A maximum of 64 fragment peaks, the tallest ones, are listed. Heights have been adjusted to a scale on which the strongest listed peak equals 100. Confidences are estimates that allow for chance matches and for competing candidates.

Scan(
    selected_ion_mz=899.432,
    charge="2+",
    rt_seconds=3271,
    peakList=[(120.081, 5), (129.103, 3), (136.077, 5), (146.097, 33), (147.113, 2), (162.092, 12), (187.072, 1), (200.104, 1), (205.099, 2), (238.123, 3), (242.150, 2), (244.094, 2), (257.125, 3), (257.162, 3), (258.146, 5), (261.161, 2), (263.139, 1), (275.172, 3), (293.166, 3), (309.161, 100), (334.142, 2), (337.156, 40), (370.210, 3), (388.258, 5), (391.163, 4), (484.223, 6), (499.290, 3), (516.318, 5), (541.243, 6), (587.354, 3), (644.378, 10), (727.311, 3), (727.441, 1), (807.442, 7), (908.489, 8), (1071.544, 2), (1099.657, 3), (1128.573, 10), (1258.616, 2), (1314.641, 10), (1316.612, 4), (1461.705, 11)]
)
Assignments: 147.113 y1+, 275.172 y2+, 388.258 y3+, 516.318 y4+, 587.354 y5+, 644.378 y6+, 807.442 y7+, 908.489 y8+, 1071.544 y9+, 1128.573 y10+, 1314.641 y12+, 1461.705 y13+, 337.156 b2+, 484.223 b3+, 541.243 b4+, 727.311 b6+, 129.103 y1-H2O+, 257.162 y2-H2O+, 258.146 y2-NH3+, 499.290 y4-NH3+, 162.092 a1+, 309.161 a2+, 187.072 internal GE, 200.104 internal AQ, 205.099 internal FG, 242.150 internal QL, 244.094 internal GEG, 257.125 internal GAQ, 334.142 internal FGE, 370.210 internal QLQ, 391.163 internal FGEG, 120.081 immonium F, 136.077 immonium Y
Leading candidate: (+26)-YFFGEGYTYGAQLQK, probability 85%
Bond coverage: 13 of 14; Protein match: RNA demethylase ALKBH5 (ALKBH5, Q6P6C2); Residues: 133-147; Organism: Homo sapiens

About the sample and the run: Organism(s): Homo sapiens. Sample conditions: strain: HEK293T; material: nuclear extract; genotype: overexpression of HA-tagged ALKBH5; treatment: anti-HA affinity purification (bait HA-ALKBH5); medium: DMEM with 10% fetal bovine serum; extract: anti-HA immunoprecipitate, in-gel. Digestion enzyme: trypsin. Acquired on Q Exactive with HCD.